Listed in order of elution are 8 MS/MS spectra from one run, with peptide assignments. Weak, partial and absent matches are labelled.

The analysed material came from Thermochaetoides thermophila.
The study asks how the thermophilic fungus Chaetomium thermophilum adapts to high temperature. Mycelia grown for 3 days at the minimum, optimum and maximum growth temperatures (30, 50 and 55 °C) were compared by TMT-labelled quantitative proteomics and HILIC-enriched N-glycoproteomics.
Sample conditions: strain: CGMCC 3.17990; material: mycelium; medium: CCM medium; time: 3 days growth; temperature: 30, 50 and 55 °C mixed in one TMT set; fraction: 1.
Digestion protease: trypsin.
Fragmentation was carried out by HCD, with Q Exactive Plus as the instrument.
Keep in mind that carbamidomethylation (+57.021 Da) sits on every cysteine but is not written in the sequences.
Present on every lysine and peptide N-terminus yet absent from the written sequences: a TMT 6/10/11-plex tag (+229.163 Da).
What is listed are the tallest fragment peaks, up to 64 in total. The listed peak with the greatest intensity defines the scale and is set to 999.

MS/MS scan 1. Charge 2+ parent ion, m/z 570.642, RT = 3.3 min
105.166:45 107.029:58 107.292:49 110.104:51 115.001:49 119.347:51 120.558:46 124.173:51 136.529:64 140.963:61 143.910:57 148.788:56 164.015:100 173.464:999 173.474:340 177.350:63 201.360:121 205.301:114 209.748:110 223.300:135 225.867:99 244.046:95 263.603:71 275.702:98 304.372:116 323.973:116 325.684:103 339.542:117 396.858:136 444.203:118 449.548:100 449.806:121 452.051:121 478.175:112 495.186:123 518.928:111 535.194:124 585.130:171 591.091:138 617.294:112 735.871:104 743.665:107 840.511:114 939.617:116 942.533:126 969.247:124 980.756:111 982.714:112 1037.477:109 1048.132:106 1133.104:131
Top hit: no confident match

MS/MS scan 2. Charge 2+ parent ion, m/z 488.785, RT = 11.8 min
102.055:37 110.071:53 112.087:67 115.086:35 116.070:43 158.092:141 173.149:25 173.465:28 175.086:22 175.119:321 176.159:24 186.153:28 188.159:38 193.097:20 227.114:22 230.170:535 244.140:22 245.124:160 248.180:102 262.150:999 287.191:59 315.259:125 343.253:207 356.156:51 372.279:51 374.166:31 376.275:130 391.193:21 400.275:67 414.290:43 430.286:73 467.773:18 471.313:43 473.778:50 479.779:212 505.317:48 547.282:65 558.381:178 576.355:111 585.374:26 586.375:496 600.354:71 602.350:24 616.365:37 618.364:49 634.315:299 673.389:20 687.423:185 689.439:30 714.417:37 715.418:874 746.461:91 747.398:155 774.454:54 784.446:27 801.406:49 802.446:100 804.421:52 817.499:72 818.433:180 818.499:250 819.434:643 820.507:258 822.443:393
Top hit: LSGVESR [tentative, 55%]
Annotated peaks:
  102.055 E immonium
  112.087 R-17 immonium
  158.092 y1-17
  175.119 y1
  230.170 tag ion
  244.140 y2-18
  245.124 y2-17
  262.150 y2
  315.259 a1
  343.253 b1
  374.166 y3-17
  391.193 y3
  430.286 b2
  479.779 prec-18^2
  547.282 y5
  558.381 a4
  586.375 b4
  634.315 y6
  687.423 a5
  715.418 b5
  774.454 a6
  784.446 b6-18
  802.446 b6

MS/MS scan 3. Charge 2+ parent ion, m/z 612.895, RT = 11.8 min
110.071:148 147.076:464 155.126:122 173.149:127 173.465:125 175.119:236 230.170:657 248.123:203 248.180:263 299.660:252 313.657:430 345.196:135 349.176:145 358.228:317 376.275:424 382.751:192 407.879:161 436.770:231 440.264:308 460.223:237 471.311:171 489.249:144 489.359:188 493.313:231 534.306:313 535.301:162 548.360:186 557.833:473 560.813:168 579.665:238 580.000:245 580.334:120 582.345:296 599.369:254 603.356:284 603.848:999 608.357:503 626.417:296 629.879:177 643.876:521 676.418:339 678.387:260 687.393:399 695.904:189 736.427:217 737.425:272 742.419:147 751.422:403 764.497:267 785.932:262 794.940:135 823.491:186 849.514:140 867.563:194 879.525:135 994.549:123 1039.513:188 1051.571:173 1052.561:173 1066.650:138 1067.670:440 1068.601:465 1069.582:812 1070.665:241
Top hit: unknown

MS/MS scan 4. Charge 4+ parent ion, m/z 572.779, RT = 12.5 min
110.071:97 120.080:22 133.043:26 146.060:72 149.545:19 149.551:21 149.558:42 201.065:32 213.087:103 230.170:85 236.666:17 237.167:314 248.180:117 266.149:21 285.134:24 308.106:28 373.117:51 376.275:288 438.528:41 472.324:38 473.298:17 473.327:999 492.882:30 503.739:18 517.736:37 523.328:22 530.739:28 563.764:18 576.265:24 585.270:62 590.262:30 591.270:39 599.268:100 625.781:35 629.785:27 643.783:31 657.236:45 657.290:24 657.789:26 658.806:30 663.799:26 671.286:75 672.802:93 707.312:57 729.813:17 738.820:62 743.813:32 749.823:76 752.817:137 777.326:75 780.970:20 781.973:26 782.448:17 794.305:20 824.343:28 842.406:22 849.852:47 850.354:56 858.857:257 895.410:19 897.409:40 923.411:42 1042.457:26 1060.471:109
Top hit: not identified

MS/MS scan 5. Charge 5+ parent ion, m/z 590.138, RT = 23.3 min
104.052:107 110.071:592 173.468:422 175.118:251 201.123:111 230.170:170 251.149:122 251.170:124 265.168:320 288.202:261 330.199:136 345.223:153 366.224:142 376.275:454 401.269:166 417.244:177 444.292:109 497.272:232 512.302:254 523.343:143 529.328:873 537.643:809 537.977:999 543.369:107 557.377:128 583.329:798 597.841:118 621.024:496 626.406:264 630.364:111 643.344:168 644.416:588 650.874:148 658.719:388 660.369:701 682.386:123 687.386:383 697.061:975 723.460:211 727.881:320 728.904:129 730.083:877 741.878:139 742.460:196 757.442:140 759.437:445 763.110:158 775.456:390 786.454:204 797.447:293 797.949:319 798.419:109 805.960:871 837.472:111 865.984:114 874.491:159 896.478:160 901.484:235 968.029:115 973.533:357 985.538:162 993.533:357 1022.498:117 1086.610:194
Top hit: unidentified

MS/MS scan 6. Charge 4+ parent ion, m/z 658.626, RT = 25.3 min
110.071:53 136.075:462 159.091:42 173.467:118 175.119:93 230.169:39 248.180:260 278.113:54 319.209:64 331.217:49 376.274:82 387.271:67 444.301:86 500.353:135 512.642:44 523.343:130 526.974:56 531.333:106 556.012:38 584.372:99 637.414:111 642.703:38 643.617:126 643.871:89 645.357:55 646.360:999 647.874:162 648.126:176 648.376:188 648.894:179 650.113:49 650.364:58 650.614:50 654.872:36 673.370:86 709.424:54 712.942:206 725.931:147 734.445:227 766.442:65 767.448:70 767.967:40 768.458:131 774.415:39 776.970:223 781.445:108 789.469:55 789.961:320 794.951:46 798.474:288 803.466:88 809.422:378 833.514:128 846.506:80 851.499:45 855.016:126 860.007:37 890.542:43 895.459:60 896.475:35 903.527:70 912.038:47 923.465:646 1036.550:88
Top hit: no confident match

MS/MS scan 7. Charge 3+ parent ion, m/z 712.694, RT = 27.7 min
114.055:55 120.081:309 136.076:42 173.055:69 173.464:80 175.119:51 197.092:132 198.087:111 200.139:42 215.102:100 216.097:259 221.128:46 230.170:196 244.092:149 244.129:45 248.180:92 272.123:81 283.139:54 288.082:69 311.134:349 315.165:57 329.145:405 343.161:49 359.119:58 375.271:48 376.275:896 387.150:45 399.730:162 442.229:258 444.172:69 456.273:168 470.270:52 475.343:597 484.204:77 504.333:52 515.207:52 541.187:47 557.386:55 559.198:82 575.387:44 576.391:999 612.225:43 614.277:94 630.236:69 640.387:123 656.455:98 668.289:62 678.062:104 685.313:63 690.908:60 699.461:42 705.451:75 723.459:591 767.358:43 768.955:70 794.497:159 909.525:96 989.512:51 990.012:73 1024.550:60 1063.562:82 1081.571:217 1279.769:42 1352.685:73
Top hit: none found

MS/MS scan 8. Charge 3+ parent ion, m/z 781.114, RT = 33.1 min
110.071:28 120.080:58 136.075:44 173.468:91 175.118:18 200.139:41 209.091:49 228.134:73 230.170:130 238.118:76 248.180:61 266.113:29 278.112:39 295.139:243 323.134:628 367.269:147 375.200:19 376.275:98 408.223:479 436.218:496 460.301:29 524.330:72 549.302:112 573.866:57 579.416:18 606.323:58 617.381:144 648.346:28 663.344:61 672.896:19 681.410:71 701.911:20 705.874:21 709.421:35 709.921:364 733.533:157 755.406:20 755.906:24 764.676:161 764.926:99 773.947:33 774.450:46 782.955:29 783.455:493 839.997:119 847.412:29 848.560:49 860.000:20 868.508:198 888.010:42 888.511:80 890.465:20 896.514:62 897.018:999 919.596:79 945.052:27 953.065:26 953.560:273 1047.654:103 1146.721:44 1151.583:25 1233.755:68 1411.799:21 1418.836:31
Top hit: no confident match